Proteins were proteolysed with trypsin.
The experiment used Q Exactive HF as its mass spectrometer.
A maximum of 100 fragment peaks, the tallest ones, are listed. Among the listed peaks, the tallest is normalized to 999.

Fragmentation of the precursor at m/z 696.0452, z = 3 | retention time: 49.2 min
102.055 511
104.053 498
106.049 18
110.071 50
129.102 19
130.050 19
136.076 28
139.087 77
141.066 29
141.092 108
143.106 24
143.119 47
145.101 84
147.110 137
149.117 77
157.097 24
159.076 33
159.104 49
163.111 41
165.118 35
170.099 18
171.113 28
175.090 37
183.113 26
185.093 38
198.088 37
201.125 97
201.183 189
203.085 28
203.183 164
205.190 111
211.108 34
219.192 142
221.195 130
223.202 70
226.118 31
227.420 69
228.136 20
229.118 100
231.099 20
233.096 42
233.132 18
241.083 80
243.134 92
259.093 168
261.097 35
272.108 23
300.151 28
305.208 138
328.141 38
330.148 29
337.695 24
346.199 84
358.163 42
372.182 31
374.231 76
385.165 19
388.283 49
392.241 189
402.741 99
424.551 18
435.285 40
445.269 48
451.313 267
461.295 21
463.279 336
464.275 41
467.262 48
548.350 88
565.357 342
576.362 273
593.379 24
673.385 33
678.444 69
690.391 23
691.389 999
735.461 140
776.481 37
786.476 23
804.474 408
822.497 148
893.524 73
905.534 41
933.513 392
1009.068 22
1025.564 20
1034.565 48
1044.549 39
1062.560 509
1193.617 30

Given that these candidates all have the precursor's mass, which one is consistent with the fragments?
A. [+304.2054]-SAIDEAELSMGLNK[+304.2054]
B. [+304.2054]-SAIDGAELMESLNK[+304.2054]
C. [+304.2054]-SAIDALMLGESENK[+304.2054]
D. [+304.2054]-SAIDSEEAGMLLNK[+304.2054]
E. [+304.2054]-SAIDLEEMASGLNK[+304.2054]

Answer: E

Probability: 99%
Peak identities: 102.055 imm E, 104.053 imm M, 141.066 internal AS-H2O, 143.119 internal GL-CO, 159.076 internal AS, 171.113 internal GL, 175.090 internal MA-CO, 203.085 internal MA, 229.118 internal ID, 241.083 internal EE-H2O, 243.134 internal LE, 259.093 internal EE, 300.151 internal AID, 305.208 cleaved tag, 372.182 internal SGLN, 392.241 b1, 402.741 y5-H2O++, 435.285 a2, 445.269 b2-H2O, 451.313 y1, 463.279 b2, 565.357 y2, 576.362 b3, 673.385 b4-H2O, 678.444 y3, 691.389 b4, 735.461 y4, 776.481 a5, 786.476 b5-H2O, 804.474 b5, 822.497 y5, 893.524 y6, 933.513 b6, 1034.565 a7, 1044.549 b7-H2O, 1062.560 b7, 1193.617 b8